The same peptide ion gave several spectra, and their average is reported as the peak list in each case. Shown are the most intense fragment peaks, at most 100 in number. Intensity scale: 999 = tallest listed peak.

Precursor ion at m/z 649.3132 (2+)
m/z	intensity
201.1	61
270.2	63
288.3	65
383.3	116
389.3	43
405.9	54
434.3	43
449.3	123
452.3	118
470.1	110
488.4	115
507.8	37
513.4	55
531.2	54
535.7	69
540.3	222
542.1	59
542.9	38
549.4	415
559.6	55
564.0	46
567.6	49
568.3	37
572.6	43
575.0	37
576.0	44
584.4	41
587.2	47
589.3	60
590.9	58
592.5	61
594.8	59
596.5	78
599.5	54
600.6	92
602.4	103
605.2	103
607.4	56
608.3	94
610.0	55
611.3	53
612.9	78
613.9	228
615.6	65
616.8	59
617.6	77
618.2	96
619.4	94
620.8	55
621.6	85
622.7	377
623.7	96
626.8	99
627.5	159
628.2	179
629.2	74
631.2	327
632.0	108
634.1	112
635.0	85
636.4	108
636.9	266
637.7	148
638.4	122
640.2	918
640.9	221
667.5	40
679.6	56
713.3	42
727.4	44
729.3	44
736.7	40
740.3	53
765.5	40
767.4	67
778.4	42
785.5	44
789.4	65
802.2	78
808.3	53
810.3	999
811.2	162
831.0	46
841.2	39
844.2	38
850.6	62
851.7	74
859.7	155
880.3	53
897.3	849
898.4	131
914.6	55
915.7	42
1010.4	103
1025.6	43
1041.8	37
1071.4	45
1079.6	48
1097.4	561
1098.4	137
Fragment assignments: 201.1 [b2], 270.2 [b3-H2O], 470.1 [b5-H2O], 488.4 [b5], 608.3 [y5], 640.2 [precursor-H2O^2], 785.5 [b8-H2O], 810.3 [y7], 811.2 [y7 13C], 1010.4 [y9], 1097.4 [y10], 1098.4 [y10 13C]
Best hit: LSSSIDSLLEM[Oxidation]S
Confidence: highly likely, 85%
Alternatives: another sequence or form (less likely, 15%)
Monoisotopic mass: 1296.6119 Da; Cleavages seen: 4 of 11; Source protein: Vacuolar protein sorting-associated protein vps901 (vps901, O74396); Protein positions: 561-572; Organism: Schizosaccharomyces pombe; Order not shown by the fragments: L1-S2, S4-I5, D6-S7, L8-S12

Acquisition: organism=Schizosaccharomyces pombe. Which fragmentation method? CID. Expect fragment mass errors of up to 0.5 m/z.